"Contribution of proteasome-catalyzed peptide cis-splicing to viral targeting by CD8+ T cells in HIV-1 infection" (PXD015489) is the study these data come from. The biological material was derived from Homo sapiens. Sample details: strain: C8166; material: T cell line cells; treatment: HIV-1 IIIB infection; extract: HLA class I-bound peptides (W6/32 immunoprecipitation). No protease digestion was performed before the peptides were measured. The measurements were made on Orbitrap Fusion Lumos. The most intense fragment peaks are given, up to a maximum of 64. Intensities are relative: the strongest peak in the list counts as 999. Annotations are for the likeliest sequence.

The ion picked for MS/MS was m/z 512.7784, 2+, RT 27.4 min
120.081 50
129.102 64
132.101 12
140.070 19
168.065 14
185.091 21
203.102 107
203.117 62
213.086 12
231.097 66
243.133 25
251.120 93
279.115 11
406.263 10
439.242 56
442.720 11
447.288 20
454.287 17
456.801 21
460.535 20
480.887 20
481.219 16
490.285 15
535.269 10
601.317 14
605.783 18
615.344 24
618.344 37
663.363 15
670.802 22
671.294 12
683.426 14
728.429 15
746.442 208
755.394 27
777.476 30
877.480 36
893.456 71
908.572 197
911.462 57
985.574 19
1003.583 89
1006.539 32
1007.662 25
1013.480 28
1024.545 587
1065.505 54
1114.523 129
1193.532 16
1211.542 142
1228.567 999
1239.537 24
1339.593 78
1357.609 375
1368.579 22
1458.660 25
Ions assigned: 132.101 [y1 +L] | 490.285 [y4 +KTE] | 618.344 [y5 +Q] | 746.442 [y6 +K] | 877.480 [y7 +M] | 439.242 [y7(2+)] | 279.115 [b2 +FM] | 535.269 [b4 +KQ] | 663.363 [b5 +K] | 893.456 [b7 +TE] | 243.133 [y2-18] | 601.317 [y5-17] | 728.429 [y6-18] | 251.120 [a2] | 1024.545 [precursor] | 120.081 [imm. F]
Proposed sequence: FMKQKTEL (prob. 0.99)
Mods: none; Monoisotopic mass: 1023.5423 Da; Mass error: -0.1 ppm; Bonds covered: 6 of 7; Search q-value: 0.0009; Neutral mass: 1023.542 Da; Order taken from the database: T6-E7